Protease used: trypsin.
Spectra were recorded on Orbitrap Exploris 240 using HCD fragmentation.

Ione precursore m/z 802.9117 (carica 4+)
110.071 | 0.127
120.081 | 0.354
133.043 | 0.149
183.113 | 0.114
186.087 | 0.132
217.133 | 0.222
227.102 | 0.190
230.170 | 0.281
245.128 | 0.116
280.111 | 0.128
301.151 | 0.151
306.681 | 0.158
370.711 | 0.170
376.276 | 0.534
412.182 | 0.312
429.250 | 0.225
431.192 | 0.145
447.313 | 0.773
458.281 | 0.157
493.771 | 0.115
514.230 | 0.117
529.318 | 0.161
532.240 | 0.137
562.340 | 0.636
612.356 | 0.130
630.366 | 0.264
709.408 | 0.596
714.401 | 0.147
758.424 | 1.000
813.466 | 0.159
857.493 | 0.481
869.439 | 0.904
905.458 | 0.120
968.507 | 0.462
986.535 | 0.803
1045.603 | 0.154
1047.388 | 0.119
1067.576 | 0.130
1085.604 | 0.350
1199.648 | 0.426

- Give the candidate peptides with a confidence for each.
  #1 (+229.16)-IDATQVEVNPFGETPEGQVVC(+57.02)FDAK(+229.16), probability 99%

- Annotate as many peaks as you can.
  b5 (758.424), y5 (869.439), b7 (986.535), y2 (447.313), y3 (562.340), y4 (709.408), y1 (376.276), b6 (857.493), y6 (968.507), b9 (1199.648), imm. F (120.081), b8 (1085.604), internal PEGQ (412.182), whole tag (230.170), b4 (630.366), internal PF-CO (217.133), internal PE (227.102), b3 (529.318), b2 (458.281), internal ATQ (301.151), imm. C(cam) (133.043), internal PFGE (431.192), internal PFGET (532.240), internal GQ (186.087), b4-H2O (612.356), y7 (1067.576), internal PF (245.128)